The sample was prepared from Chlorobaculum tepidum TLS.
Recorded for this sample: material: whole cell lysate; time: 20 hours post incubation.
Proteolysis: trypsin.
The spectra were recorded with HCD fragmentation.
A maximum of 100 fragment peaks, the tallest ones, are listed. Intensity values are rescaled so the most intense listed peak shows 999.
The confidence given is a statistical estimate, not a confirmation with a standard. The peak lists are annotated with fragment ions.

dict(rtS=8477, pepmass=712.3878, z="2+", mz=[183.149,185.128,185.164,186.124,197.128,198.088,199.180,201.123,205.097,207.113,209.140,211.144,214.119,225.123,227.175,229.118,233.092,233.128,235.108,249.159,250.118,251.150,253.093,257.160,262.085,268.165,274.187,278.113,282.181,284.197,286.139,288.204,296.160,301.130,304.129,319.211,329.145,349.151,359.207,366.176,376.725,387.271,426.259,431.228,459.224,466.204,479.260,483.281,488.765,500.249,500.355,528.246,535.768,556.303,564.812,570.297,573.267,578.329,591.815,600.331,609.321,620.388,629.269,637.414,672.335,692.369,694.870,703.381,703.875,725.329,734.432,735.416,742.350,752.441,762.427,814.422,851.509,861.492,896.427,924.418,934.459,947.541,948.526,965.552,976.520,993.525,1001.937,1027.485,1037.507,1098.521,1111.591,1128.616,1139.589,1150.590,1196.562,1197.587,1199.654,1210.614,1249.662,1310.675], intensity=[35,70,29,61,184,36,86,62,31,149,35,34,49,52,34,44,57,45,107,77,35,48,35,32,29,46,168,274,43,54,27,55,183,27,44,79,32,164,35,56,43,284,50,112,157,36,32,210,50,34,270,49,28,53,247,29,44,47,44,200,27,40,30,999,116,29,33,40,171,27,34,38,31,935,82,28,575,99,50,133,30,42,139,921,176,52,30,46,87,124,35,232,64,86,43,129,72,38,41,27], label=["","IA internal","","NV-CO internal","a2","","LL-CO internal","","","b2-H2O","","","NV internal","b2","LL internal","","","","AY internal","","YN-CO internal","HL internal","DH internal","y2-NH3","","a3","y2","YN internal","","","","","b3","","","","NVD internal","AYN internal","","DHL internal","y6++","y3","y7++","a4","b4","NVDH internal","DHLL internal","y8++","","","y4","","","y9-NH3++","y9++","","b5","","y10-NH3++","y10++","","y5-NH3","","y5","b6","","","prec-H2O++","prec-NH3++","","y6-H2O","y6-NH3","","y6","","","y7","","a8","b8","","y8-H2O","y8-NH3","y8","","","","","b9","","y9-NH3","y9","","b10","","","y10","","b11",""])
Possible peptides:
1. [Gln->pyro-Glu]-QIAYNVDHLLVR	99%
Mods: cyclisation to pyroglutamate on the N-terminus | Molecular formula: C65H102N18O18 | Bonds covered: 10 of 11 | Source protein: Histidine--tRNA ligase (hisS, Q8KFT6) | Protein positions: 248-259 | Species: Chlorobaculum tepidum